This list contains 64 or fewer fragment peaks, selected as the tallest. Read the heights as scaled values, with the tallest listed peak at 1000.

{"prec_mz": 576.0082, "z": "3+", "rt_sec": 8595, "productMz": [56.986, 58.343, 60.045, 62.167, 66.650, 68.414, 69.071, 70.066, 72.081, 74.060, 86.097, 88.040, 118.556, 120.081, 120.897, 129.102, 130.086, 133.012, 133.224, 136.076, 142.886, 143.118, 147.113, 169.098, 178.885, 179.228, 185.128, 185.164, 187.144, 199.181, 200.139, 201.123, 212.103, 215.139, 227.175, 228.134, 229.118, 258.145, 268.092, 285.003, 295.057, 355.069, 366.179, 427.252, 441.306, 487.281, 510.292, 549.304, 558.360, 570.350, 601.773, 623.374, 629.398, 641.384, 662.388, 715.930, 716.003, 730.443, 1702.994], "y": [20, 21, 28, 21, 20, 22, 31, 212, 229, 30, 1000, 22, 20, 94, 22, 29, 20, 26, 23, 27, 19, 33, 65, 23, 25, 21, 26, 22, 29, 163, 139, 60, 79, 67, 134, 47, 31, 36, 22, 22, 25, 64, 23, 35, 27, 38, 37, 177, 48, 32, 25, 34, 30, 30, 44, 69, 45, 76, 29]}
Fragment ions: y_1+ = 147.113, y_1++ = 74.060, y_5+ = 549.304, y_6+ = 662.388, b_2+ = 215.139, b_4+ = 441.306, b_5+ = 570.350, b_6+ = 641.384, y_1-H2O+ = 129.102, y_1-NH3+ = 130.086, b_6-H2O+ = 623.374, a_2+ = 187.144, int. PA = 169.098, int. AL = 185.128, int. LI-CO = 199.181, int. PN = 212.103, int. LI = 227.175, int. LIEA = 427.252, imm(S) = 60.045, imm(P) = 70.066, imm(V) = 72.081, imm(L/I) = 86.097, imm(F) = 120.081
Best hit: ITLIEALPNVLPAFSK
Estimated confidence: probable
Chemical formula: C82H136N18O22 | Theoretical neutral mass: 1725.0077 Da | Mass error: -2.8 ppm | Explained intensity: 67% | Source protein: NADH:ubiquinone reductase (non-electrogenic) (CNAG_00788, J9VK13) | Position in protein: 315-330 | Protein's organism: Cryptococcus neoformans | Precursor neutral mass: 1725.003 Da

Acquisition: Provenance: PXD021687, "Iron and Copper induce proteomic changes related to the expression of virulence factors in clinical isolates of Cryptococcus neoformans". The sample is from Cryptococcus neoformans VNI. Conditions of this sample: strain: clinical isolate 2807 (VNI); material: cytoplasmic protein extract of yeast cells; medium: minimal medium. The digesting enzyme was trypsin. Instrument of acquisition: Q Exactive HF.